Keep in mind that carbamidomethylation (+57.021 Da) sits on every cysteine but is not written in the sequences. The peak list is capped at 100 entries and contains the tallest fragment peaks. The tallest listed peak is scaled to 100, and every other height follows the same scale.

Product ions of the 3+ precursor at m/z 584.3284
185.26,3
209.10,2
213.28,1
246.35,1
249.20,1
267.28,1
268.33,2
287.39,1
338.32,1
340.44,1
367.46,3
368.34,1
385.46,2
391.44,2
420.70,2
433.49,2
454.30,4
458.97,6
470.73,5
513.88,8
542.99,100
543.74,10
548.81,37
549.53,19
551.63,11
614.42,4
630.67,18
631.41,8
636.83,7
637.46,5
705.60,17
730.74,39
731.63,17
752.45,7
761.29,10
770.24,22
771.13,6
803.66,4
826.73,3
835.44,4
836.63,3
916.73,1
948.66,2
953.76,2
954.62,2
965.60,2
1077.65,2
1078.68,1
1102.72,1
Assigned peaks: 433.49 y4, 458.97 y8++, 636.83 y12++, 705.60 y13++ +H, 470.73 y13+++, 770.24 y14++ +E, 513.88 y14+++, 826.73 y15++ +I, 835.44 b8, 948.66 b9 +L, 1077.65 b10 +E, 542.99 y10-H2O++, 631.41 b6-H2O, 730.74 b14-NH3++, 185.26 a2, 551.63 y15+++ or y10++, 761.29 y14-H2O++ or y14-NH3++, 836.63 b8 M+1, 1078.68 b10 M+1
Candidate: VIEHAVADLEKITGQK (very high)
Elemental formula: C77H131N21O25; Monoisotopic mass: 1749.9625 Da; Share of listed intensity explained: 61%; Bonds covered: 8 of 15; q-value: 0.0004; Neutral mass: 1749.963 Da; Order not fixed by the main ion series: A5-D8, K11-I12, T13-K16

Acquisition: Proteins were digested with trypsin. For these measurements the instrument was LTQ Orbitrap Velos. Fragment tolerance: 0.5 m/z.